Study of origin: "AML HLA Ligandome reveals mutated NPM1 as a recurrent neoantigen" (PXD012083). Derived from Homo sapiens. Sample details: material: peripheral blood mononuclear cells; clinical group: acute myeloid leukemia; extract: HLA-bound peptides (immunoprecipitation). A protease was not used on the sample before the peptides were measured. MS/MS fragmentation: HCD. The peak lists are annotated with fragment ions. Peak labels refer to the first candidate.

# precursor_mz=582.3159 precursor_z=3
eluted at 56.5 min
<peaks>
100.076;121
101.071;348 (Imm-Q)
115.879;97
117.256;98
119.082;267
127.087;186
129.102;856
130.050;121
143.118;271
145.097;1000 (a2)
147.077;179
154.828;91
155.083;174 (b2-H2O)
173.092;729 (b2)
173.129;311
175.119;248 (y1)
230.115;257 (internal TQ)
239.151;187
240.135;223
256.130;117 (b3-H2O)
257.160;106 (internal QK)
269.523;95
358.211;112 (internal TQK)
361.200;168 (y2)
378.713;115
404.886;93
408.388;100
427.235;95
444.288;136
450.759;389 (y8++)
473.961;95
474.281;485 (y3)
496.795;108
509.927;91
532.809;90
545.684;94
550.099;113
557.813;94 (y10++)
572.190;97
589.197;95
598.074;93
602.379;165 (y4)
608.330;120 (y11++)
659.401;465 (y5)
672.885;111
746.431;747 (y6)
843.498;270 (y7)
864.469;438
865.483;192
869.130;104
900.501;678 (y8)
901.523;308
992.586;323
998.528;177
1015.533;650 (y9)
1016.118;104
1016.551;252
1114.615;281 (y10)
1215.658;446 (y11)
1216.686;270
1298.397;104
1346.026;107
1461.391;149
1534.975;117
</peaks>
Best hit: TATQKTVDGPSGKLWR
P(correct): 99%
Mods: none; Calculated mass: 1743.9268 Da; Intensity explained: 53%; Bonds covered: 12 of 15; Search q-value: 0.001; Organism: Homo sapiens; Neutral mass: 1743.926 Da; Order not fixed by the main ion series: T1-A2, T3-K5